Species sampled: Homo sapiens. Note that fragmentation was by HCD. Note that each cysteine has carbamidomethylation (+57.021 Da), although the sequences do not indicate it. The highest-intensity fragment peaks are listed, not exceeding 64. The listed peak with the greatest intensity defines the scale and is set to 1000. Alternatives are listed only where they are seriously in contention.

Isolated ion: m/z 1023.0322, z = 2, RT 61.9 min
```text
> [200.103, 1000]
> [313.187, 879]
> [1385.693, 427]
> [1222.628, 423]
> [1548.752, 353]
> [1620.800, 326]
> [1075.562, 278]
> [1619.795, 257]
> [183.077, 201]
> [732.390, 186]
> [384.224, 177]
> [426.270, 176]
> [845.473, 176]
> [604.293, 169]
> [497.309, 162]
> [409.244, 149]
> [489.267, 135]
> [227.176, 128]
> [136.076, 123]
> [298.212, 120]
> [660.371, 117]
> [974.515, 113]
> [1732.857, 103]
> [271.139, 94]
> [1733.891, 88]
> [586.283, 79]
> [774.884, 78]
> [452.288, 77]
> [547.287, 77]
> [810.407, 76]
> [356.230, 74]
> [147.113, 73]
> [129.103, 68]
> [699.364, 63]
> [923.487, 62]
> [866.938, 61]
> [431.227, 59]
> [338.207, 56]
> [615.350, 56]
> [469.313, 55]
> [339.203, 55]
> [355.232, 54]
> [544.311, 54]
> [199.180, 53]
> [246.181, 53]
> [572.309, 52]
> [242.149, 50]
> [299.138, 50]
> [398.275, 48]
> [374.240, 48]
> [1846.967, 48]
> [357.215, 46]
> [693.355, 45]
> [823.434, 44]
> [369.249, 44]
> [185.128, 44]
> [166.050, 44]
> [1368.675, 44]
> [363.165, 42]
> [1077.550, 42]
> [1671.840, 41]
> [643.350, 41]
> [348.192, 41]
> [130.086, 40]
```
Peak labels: 147.113: y1 +K, 246.181: y2 +V, 374.240: y3 +Q, 489.267: y4 +D, 604.293: y5 +D, 732.390: y6 +K, 845.473: y7 +L, 974.515: y8 +E, 1075.562: y9 +T, 1222.628: y10 +F, 1385.693: y11 +Y, 693.355: y11++, 1548.752: y12 +Y, 774.884: y12++, 1619.795: y13 +A, 810.407: y13++, 866.938: y14++ +L, 923.487: y15++ +L, 200.103: b2 +AQ, 313.187: b3 +L, 426.270: b4 +L, 497.309: b5 +A, 660.371: b6 +Y, 823.434: b7 +Y, 1671.840: b14, 129.103: y1-H2O, 130.086: y1-NH3, 356.230: y3-H2O, 357.215: y3-NH3, 586.283: y5-H2O, 1368.675: y11-NH3, 183.077: b2-NH3, 409.244: b4-NH3, 643.350: b6-NH3, 398.275: a4, 469.313: a5, 185.128: LA internal, 199.180: LL-CO internal, 227.176: LL internal, 242.149: QL internal, 298.212: LLA internal, 348.192: LAY internal, 355.232: QLL internal, 136.076: immonium Y, 1620.800: y13 isotope
Leading candidate: AQLLAYYFTELKDDQVK
Conf.: firm, 99%
Not ruled out: none in contention
Modified residues: none
Formula: C95H145N21O29
Calculated monoisotopic mass: 2044.0517 Da
Precursor mass error: -0.9 ppm
Matched intensity: 85%
Cleavages seen: 15 of 16
Protein: Hexokinase-1 (HK1, P19367)
Position in protein: 4-20
Taxon: Homo sapiens
Residues whose order the peaks leave open: A1-Q2